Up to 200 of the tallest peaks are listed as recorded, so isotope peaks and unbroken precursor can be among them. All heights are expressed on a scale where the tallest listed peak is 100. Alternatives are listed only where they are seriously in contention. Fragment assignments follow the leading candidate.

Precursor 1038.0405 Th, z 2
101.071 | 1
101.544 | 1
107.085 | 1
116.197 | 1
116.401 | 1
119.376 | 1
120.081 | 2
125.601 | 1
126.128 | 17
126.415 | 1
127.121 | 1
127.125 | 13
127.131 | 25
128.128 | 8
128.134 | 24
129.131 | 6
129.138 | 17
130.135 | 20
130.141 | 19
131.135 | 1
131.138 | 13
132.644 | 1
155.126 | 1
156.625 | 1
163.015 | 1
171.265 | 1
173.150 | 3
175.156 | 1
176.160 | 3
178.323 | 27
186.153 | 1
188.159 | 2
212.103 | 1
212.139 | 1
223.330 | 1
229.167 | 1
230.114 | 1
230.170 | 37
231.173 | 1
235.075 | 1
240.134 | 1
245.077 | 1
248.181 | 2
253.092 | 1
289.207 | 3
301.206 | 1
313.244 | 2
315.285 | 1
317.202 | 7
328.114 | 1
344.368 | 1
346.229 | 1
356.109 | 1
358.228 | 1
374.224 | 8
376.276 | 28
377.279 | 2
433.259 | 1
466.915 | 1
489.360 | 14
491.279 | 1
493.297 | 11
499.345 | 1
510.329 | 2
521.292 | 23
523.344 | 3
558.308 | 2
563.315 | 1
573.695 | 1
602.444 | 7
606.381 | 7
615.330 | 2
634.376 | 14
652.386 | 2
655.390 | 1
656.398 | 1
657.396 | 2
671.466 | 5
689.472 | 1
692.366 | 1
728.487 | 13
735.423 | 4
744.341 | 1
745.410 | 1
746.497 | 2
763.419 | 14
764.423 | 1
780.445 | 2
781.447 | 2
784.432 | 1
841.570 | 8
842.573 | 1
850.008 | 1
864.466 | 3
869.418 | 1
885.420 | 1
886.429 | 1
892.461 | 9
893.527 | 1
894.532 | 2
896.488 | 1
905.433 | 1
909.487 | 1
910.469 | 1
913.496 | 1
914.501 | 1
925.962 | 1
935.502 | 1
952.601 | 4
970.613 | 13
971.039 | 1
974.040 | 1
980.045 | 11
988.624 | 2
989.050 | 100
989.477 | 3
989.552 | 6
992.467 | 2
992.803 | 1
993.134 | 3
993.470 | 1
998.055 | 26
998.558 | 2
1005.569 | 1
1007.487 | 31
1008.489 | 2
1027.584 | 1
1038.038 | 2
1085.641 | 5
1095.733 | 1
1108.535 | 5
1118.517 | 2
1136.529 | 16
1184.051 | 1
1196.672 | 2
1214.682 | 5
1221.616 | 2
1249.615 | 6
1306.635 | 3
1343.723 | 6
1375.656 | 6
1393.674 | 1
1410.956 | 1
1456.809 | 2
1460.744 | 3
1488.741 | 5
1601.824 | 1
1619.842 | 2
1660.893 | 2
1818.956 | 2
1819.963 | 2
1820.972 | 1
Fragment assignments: parent-H3PO4^2 at 989.050 | tag ion at 230.170 | b7 at 1007.487 | y1 at 376.276 | reporter ion at 127.131 | reporter ion at 128.134 | b3 at 521.292 | reporter ion at 130.135 | reporter ion at 130.141 | reporter ion at 129.138 | reporter ion at 126.128 | b8 at 1136.529 | b4 at 634.376 | b5 at 763.419 | y2 at 489.360 | y5-H3PO4 at 728.487 | y7-H3PO4 at 970.613 | reporter ion at 127.125 | reporter ion at 131.138 | a3 at 493.297 | b6 at 892.461 | y6-H3PO4 at 841.570 | b2 at 374.224 | reporter ion at 128.128 | b1 at 317.202 | a4 at 606.381 | y3 at 602.444 | parent-H3PO4^2 iso1 at 989.552 | reporter ion at 129.131 | b11-H3PO4 at 1375.656 | b9 at 1249.615 | y10-H3PO4 at 1343.723 | y4-H3PO4 at 671.466 | a8 at 1108.535 | y9-H3PO4 at 1214.682 | y8-H3PO4 at 1085.641 | b12-H3PO4 at 1488.741 | a5 at 735.423 | a1 at 289.207 | b10 at 1306.635 | b7-H2O at 989.477 | a6 at 864.466 | b8-H2O at 1118.517 | a9 at 1221.616 | parent^2 at 1038.038 | b7 iso1 at 1008.489 | y11-H3PO4 at 1456.809 | y13-H3PO4 at 1660.893 | imm. F at 120.081 | y1 iso1 at 377.279 | tag ion iso1 at 231.173 | b5 iso1 at 764.423 | reporter ion at 131.135 | a2 at 346.229 | b13-H3PO4 at 1601.824 | b5-H2O at 745.410 | int(ED) at 245.077 | reporter ion at 127.121 | y6-H3PO4 iso1 at 842.573
Putative peptide: (tmt)-SGFIEEDELGS(ph)ILK(tmt), probability 0.99
Modified residues: a TMT 6/10/11-plex tag on the N-terminus, phosphorylation on S11 and a TMT 6/10/11-plex tag on K14 | Calculated monoisotopic mass: 2074.0641 Da | Precursor error: +1.1 ppm | Intensity explained: 78% | Bonds covered: 13 of 13 | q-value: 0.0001 | Protein: Parvalbumin alpha (Pvalb, P32848) | Position in protein: 56-69 | Measured neutral mass: 2074.066 Da

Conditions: The sample was prepared from Mus musculus. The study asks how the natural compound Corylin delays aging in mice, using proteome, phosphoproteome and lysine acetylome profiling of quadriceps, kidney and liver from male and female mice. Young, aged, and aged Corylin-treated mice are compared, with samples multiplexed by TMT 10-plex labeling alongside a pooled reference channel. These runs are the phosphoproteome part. Recorded for this sample: strain: C57BL/6J; material: quadriceps muscle; extract: TiO2 phosphopeptide enrichment (acetyl-lysine flow-through); sex: male; mixed groups: young, aged, aged + Corylin, pooled reference. Proteins were proteolysed with trypsin. Analysis was carried out on Orbitrap Fusion Lumos.